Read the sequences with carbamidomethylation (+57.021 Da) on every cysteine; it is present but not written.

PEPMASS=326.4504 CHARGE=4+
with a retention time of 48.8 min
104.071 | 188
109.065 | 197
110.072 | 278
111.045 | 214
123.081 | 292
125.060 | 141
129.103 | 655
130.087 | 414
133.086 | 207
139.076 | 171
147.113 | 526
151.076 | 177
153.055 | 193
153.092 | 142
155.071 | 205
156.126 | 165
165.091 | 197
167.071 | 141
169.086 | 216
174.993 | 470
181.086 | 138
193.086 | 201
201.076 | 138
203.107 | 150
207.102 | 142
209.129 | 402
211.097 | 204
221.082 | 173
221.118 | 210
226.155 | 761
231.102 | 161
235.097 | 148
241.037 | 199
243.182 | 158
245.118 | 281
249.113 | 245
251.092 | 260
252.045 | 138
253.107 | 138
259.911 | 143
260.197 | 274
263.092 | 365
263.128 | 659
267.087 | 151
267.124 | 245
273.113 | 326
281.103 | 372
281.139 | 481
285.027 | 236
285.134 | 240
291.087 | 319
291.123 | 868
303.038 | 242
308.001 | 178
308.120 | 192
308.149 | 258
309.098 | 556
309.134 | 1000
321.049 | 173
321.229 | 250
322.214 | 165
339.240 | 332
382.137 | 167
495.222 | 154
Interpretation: KPIPDEHLILK - fairly confident, 90%
Molecular formula: C61H103N15O16
Calculated monoisotopic mass: 1301.7707 Da
Intensity explained: 23%
Cleavages seen: 4 of 10
Protein match: Protein transport protein Sec31A (SEC31A, O94979)
Precursor neutral mass: 1301.772 Da
Residues whose order the peaks leave open: K1-P2, P4-I9
Fragment matches:
110.072	imm. H
129.103	y1-18
130.087	y1-17
147.113	y1
209.129	b2-17
226.155	b2
260.197	y2
321.229	b3-18
322.214	b3-17
339.240	b3

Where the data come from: This sample is of Homo sapiens origin. Conditions of this sample: strain: U2OS; material: cells; treatment: MG132 (proteasome inhibitor); dose: 10 µM; time: 4 h; medium: DMEM with 10% fetal bovine serum; extract: diGly (K-ε-GG) antibody enrichment; fraction: pool P2. Enzyme used for proteolysis: trypsin. Tandem mass spectra were obtained on Q Exactive by means of HCD fragmentation.